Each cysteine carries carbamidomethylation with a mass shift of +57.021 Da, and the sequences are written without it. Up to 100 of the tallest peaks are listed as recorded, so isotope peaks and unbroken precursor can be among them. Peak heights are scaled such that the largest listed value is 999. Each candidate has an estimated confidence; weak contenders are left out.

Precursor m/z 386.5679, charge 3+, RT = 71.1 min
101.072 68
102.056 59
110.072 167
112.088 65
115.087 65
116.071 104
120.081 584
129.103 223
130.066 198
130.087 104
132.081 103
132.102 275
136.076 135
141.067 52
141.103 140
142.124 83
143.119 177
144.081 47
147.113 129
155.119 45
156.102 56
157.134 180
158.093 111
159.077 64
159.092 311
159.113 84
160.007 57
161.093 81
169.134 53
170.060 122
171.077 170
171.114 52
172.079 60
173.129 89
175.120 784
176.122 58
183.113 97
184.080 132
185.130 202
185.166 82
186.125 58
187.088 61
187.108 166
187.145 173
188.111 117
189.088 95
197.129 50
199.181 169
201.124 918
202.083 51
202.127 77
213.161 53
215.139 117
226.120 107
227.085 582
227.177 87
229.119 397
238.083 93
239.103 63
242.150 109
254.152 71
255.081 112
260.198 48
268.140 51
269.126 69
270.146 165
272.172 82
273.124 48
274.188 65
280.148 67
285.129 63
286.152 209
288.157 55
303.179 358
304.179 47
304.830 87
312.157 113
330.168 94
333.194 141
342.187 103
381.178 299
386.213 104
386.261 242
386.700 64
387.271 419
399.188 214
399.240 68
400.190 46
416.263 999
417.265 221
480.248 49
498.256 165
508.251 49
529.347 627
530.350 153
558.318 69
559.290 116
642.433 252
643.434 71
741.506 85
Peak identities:
| m/z | ion |
|---|---|
| 175.120 | y1 +R |
| 303.179 | y2 +Q |
| 416.263 | y3 +L |
| 529.347 | y4 +I |
| 642.433 | y5 +L |
| 741.506 | y6 +V |
| 229.119 | b2 +DL |
| 330.168 | b3 +T |
| 158.093 | y1-NH3 |
| 286.152 | y2-NH3 |
| 399.240 | y3-NH3 |
| 312.157 | b3-H2O |
| 399.188 | b4-H2O |
| 498.256 | b5-H2O |
| 201.124 | a2 |
| 270.146 | internal-TSV-H2O |
| 288.157 | internal-TSV |
| 101.072 | Imm-Q |
| 112.088 | Imm-R-NH3 |
| 176.122 | y1 M+1 |
| 202.127 | a2 M+1 |
| 304.179 | y2 M+1 |
| 400.190 | b4-H2O M+1 |
| 417.265 | y3 M+1 |
| 530.350 | y4 M+1 |
| 643.434 | y5 M+1 |
Suggested sequence: DLTSVLILQR, very strong, 99%
Formula: C51H92N14O16; Explained intensity: 41%; Measured neutral mass: 1156.682 Da; Order not shown by the fragments: D1-L2

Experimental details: Sample from Homo sapiens. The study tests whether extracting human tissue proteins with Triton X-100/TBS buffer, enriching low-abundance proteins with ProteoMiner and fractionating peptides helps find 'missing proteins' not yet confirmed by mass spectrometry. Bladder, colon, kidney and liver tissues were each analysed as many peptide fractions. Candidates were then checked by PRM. Sample details: material: liver tissue; method: LC-MS/MS, Q Exactive HF. Cleavage enzyme: trypsin. Fragmentation type: HCD.